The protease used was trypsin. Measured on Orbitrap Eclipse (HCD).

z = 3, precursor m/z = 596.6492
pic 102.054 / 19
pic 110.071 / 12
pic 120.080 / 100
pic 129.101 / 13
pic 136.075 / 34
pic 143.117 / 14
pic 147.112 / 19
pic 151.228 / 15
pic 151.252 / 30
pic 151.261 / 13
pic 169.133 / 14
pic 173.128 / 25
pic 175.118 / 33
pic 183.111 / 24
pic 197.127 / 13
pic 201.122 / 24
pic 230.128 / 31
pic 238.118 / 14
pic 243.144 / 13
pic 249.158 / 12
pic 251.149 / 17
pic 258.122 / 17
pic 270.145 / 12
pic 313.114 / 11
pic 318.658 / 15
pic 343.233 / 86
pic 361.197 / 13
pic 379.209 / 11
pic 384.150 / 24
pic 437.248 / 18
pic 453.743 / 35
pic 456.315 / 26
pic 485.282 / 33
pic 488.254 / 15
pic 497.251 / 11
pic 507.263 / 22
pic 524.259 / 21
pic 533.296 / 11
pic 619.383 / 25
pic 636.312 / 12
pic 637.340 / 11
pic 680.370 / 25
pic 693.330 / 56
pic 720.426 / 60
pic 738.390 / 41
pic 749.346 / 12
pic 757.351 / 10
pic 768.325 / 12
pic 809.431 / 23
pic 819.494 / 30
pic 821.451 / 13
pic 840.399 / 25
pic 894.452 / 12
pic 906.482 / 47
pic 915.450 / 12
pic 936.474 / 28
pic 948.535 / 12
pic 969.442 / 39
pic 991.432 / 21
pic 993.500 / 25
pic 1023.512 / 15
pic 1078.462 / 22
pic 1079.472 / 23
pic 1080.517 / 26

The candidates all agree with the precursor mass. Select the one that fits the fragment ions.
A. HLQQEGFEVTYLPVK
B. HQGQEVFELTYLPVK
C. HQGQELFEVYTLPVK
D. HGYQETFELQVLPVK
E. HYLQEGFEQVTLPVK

Result: A, HLQQEGFEVTYLPVK. Matching b and y ions: 15 for A, 5 for B, 9 for C, 3 for D and 3 for E.

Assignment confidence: 99%
Peak annotations: 102.05 is Imm-E, 110.07 is Imm-H, 120.08 is Imm-F, 129.10 is y1-18, 136.08 is Imm-Y, 147.11 is y1, 169.13 is PV-28 internal, 173.13 is VT-28 internal, 183.11 is VT-18 internal, 197.13 is PV internal, 201.12 is VT internal, 251.15 is b2, 318.66 is b5^2, 343.23 is y3, 361.20 is b3-18, 379.21 is b3, 456.32 is y4, 507.26 is b4, 619.38 is y5, 636.31 is b5, 693.33 is b6, 720.43 is y6, 819.49 is y7, 840.40 is b7, 948.54 is y8, 969.44 is b8